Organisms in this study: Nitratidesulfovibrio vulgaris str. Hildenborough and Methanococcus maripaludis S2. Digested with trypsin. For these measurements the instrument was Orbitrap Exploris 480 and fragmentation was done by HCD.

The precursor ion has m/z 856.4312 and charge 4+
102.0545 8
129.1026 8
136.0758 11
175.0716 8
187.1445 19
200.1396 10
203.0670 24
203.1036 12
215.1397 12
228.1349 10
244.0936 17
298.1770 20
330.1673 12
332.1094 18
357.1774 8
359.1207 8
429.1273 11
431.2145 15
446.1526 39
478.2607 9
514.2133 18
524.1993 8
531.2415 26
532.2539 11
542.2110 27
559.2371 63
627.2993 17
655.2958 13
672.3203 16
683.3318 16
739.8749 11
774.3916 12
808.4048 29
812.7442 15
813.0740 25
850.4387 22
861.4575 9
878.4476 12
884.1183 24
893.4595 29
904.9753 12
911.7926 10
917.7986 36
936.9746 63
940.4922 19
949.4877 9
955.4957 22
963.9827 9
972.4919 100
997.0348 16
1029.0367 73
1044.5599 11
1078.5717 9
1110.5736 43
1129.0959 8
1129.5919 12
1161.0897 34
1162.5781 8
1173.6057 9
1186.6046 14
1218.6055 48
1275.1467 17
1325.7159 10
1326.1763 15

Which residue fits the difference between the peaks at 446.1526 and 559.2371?
That is a gap of 113.0845, so it matches leucine or isoleucine (L/I) (residue mass 113.0841).

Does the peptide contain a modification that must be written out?
Yes. Mods: oxidation on M28.

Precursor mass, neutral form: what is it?
3421.696 Da = 4 × (m/z − 1.00728).

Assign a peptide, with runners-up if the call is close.
SDENLLTTLDTYLASGIHIGTQQKTEDM[Oxidation]RR
Confidence: almost certain

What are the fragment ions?
102.0545 is Imm-E, 136.0758 is Imm-Y, 175.0716 is a2, 187.1445 is internal-LT-CO, 200.1396 is internal-NL-CO, 203.0670 is b2, 203.1036 is internal-TT, 215.1397 is internal-LT, 228.1349 is internal-NL, 244.0936 is internal-EN, 330.1673 is internal-TLD, 332.1094 is b3, 357.1774 is internal-ENL, 359.1207 is internal-DEN, 429.1273 is b4-NH3, 431.2145 is internal-TTLD, 446.1526 is b4, 478.2607 is y3, 531.2415 is a5, 542.2110 is b5-NH3, 559.2371 is b5, 655.2958 is b6-NH3, 672.3203 is b6, 683.3318 is y11++, 739.8749 is y12++, 774.3916 is y20+++, 808.4048 is y13++, 812.7442 is y21+++, 813.0740 is y21+++ isotope, 850.4387 is y22+++, 861.4575 is y15-CH4SO++, 884.1183 is y23+++, 893.4595 is y15++, 904.9753 is y16-CH4SO++, 917.7986 is y24+++, 936.9746 is y16++, 940.4922 is y17-CH4SO++, 955.4957 is y25+++, 963.9827 is b18-H2O++, 972.4919 is y17++, 997.0348 is y18-CH4SO++, 1029.0367 is y18++, 1078.5717 is y19-CH4SO++, 1110.5736 is y19++, 1129.0959 is y20-CH4SO++, 1129.5919 is y20-CH4SO++ isotope, 1161.0897 is y20++, 1186.6046 is y21-CH4SO++, 1218.6055 is y21++, 1275.1467 is y22++

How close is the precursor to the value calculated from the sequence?
Expected m/z 856.4269; deviation +5.1 ppm.

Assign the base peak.
m/z 972.4919 corresponds to y17++, i.e. the last 17 residues (ASGIHIGTQQKTEDMRR), charge 2+.